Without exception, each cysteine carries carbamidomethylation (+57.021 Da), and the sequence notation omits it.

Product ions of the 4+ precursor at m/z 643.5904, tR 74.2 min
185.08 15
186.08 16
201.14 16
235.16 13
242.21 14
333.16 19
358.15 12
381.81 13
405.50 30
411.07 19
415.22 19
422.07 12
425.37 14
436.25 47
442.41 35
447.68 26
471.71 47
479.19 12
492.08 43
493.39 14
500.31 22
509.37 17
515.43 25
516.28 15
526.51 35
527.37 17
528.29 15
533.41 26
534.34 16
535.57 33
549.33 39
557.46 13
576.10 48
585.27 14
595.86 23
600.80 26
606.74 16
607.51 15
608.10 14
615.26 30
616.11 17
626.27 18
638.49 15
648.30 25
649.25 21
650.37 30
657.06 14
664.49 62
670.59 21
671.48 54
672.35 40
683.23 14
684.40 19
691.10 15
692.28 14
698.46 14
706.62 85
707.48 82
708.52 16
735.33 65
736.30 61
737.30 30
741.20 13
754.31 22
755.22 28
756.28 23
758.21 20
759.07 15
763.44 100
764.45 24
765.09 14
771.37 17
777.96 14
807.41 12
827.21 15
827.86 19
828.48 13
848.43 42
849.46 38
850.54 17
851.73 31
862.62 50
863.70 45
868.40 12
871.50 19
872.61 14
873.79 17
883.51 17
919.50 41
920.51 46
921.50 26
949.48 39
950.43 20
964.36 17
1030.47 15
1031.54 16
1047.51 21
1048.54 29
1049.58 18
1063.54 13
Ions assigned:
- y3, 333.16
- y5, 533.41
- b9 2+, 549.33
- y6, 648.30
- b12 2+, 706.62
- y7, 735.33
- b6, 771.37
- b14 2+, 827.21
- y8, 848.43
- y16 2+, 851.73
- b15 2+, 862.62
- y9, 919.50
- y10-NH3 or y19 2+, 1030.47
- y10, 1047.51
- b19 2+, 1063.54
Candidate: RKVEEEVINDQALQALSDSLGTR
Match confidence: firm
Molecular formula: C107H183N33O40
Calculated mass: 2570.3300 Da
Matched intensity: 19%
Bonds covered: 12 of 22
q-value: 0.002
From protein: Calpastatin (Cast, P51125)
Taxon: Mus musculus
Neutral mass: 2570.332 Da
Order not shown by the fragments: R1-E6, I8-N9, D10-A12, G21-R23

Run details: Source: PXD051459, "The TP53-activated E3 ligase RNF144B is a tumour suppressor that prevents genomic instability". Sample species: Mus musculus. Recorded for this sample: material: oncogene-expressing (E1A, HRas G12V) mouse embryonic fibroblasts; genotype: Rnf144b knockdown (shRNA); medium: DMEM with 10% FBS. The peptides result from digestion with trypsin. The measurements used Orbitrap Eclipse as the mass spectrometer and HCD for fragmentation. Low-resolution MS/MS; allow 0.5 m/z on fragment masses.